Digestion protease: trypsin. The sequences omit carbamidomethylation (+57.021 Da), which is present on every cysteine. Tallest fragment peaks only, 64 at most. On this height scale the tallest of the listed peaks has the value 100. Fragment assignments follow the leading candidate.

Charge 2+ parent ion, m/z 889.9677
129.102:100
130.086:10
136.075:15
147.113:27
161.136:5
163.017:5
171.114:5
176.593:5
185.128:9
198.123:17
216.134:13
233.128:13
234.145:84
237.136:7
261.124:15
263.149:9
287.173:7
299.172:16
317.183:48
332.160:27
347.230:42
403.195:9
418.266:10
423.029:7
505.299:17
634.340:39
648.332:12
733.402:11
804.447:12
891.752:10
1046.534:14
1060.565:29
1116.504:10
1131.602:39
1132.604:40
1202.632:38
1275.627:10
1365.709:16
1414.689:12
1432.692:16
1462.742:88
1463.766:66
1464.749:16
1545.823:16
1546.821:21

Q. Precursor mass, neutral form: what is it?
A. From (m/z − 1.00728) × 2 we get 1777.921 Da.

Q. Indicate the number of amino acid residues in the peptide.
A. The peptide is 17 residues long.

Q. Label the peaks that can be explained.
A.
- y1, 147.11
- y2, 234.15
- y3, 347.23
- y4, 418.27
- y5, 505.30
- y6, 634.34
- y7, 733.40
- y8, 804.45
- y10, 1060.57
- y11, 1131.60
- y12, 1202.63
- y13, 1365.71
- y14, 1462.74
- b2, 216.13
- b3, 317.18
- b6, 648.33
- b10, 1046.53
- b14, 1432.69
- y1-H2O, 129.10
- y1-NH3, 130.09
- b2-H2O, 198.12
- b3-H2O, 299.17
- b14-H2O, 1414.69
- internal-AV, 171.11
- internal-AL, 185.13
- internal-PY-CO, 233.13
- internal-PY, 261.12
- internal-PYA, 332.16
- internal-PYAA, 403.20
- imm. Y, 136.08
- y11 iso1, 1132.60

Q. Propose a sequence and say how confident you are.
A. KSTPYAAQQAVESALSK
Probability correct: 99%

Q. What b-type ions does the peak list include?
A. b2, b3, b6, b10 and b14.